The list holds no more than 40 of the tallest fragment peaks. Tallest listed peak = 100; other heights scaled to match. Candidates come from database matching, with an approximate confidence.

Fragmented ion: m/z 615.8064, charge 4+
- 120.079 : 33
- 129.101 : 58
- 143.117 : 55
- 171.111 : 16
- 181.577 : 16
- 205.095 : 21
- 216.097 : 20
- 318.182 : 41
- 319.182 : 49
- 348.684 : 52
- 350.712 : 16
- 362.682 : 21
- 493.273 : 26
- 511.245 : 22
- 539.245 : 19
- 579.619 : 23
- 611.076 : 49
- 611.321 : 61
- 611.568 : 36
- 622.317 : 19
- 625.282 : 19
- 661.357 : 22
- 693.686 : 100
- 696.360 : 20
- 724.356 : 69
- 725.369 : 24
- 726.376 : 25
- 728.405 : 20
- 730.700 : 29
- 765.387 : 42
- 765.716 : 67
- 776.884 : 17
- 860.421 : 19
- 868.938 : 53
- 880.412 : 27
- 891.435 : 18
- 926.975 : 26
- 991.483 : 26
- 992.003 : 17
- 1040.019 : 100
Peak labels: Imm-F (120.079) | y1-H2O (129.101) | b8(2+) (362.682) | y4 (493.273) | b5 (511.245) | y16(3+) (579.619) | y5 (622.317) | b7 (625.282) | y20(3+) (696.360) | b8 (724.356) | b15(2+) (726.376) | b10-H2O (860.421) | y16(2+) (868.938) | y8 (880.412)
Proposed sequence: GKGMHGGVPGGKQFIENGSEFAQK
Est. probability: 90%
PTMs: none; Theoretical neutral mass: 2459.2016 Da; Precursor mass error: -2.1 ppm; Share of listed intensity explained: 31%; Cleavages seen: 8 of 23; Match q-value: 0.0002; Source protein: Extracellular glycoprotein lacritin (LACRT, Q9GZZ8); Location: 103-126; Residues the ladder does not order: G1-M4, P9-I15, N17-S19, F21-K24

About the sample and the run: The sample originates from Homo sapiens. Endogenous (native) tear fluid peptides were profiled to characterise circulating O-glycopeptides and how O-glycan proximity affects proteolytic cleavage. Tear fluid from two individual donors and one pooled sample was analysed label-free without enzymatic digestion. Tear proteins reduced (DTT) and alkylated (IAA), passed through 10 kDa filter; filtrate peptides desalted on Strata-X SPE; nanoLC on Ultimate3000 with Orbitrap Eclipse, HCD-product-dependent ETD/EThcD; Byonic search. The sample: material: tear fluid; extract: endogenous peptides (10 kDa filtrate). Take into account that no protease digestion was applied to these peptides. Instrument: Orbitrap Eclipse, HCD.